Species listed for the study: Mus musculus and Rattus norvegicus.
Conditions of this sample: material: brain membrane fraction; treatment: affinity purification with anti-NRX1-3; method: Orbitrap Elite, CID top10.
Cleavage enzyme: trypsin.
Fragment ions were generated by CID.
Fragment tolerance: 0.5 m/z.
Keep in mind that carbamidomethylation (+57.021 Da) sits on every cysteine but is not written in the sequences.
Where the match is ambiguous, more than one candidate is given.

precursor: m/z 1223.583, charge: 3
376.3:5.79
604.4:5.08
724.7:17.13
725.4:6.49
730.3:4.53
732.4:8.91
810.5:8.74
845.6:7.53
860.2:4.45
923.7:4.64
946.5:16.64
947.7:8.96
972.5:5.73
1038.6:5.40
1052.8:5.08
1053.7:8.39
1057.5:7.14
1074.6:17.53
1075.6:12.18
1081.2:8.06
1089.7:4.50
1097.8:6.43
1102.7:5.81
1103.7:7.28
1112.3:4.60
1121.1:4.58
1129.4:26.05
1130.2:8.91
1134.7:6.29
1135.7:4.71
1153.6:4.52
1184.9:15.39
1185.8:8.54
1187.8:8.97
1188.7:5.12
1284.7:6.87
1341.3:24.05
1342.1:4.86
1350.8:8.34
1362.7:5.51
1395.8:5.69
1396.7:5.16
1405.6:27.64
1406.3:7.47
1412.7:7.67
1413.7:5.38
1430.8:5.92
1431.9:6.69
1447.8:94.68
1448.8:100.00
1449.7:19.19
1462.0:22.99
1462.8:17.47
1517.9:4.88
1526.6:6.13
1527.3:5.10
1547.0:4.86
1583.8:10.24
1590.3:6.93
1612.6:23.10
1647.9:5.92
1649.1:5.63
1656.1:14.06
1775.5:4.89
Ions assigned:
| m/z | ion |
|---|---|
| 376.3 | y3 |
| 604.4 | y5 |
| 732.4 | y6 |
| 845.6 | y7 |
| 946.5 | y8 |
| 1074.6 | y9 |
| 1187.8 | y10 |
| 1350.8 | y11 |
| 1447.8 | y12 |
| 724.7 | y12++ |
| 1547.0 | y13 |
| 1647.9 | y14 |
| 1129.4 | y19++ |
| 1405.6 | y23++ |
| 1462.0 | y24++ |
| 1526.6 | y25++ |
| 1057.5 | y9-NH3 |
| 1430.8 | y12-NH3 |
| 1184.9 | y20-H2O++ |
| 730.3 | b7-NH3 |
| 972.5 | b9-NH3 |
| 1102.7 | b19-H2O++ |
| 947.7 | y8 M+1 |
| 1075.6 | y9 M+1 |
| 1188.7 | y10 M+1 |
| 1448.8 | y12 M+1 |
| 1649.1 | y14 M+1 |
Peptide matches:
* MDLSGNEIEYMEPHVFETVPYLQTLQLDSNR | high, 99%
Modifications: none; Chemical formula: C161H246N40O54S2; Calculated monoisotopic mass: 3667.7174 Da; Intensity explained: 61%; Bonds covered: 15 of 30; Taxon: Mus musculus; Observed mass: 3667.727 Da; Order not shown by the fragments: M1-N6, E9-E12, P13-E17, L27-D28, S29-R31